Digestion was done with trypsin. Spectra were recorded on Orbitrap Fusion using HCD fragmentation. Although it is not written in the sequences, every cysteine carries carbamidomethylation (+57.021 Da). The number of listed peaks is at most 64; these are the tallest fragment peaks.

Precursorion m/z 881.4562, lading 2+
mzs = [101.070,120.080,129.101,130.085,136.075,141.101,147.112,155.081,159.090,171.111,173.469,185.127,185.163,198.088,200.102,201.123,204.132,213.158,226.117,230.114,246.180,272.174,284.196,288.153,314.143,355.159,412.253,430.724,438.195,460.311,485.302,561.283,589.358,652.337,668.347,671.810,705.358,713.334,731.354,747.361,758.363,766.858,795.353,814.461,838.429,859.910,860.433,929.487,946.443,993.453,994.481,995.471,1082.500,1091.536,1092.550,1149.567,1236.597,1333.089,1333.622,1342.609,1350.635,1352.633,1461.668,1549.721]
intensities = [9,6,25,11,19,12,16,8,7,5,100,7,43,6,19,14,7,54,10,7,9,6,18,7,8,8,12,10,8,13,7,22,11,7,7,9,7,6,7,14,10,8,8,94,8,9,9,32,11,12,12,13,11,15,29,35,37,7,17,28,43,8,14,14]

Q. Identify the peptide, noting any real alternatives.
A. VLAQNSGYDPQETLVK
ID confidence: firm

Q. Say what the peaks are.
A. immonium Q 101.070, y1-H2O 129.101, y1-NH3 130.085, immonium Y 136.075, y1 147.112, LA internal 185.127, a2 185.163, AQ internal 200.102, b2 213.158, PQ internal 226.117, y2 246.180, b3 284.196, AQN internal 314.143, PQE internal 355.159, b4 412.253, y4 460.311, y5 589.358, b7-H2O 652.337, y13-NH3^2 731.354, y14-NH3^2 766.858, y7 814.461, y8 929.487, y9 1092.550, y10 1149.567, y11 1236.597, y12-NH3 1333.622, y12 1350.635, y13-NH3 1461.668, y14 1549.721

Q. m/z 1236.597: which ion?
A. For m/z 1236.597, the assignment is y11: the last 11 residues (SGYDPQETLVK), charge 1+.